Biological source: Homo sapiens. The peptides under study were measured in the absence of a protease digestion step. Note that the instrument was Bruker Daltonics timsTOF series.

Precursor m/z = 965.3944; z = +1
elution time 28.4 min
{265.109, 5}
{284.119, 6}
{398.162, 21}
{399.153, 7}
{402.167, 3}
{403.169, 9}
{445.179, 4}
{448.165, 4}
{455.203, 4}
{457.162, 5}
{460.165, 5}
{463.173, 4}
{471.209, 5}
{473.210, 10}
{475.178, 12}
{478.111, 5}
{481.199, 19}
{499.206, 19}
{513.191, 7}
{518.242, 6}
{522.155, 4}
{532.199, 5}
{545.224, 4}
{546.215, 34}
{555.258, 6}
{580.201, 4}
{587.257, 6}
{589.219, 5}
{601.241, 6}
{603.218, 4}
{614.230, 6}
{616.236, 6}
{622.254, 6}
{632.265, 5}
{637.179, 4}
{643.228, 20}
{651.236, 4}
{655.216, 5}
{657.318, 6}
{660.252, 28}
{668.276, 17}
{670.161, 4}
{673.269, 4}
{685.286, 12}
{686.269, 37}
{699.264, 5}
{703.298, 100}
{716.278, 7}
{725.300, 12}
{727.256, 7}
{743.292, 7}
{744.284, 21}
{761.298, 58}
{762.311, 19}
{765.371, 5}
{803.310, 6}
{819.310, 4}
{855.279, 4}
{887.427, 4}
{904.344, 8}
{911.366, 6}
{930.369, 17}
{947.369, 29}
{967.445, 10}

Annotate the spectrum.
284.119 internal-PDA | 398.162 internal-PDAN | 399.153 internal-DPDA | 402.167 y3-H2O | 473.210 y4-H2O | 475.178 b4 | 499.206 internal-PDANT | 546.215 b5 | 589.219 y5-NH3 | 632.265 a6 | 643.228 b6-NH3 | 660.252 b6 | 685.286 y6-H2O | 686.269 y6-NH3 | 703.298 y6 | 743.292 b7-H2O | 761.298 b7 | 762.311 b7 iso1

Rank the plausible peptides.
FDPDANTW, 99%

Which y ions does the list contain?
y6.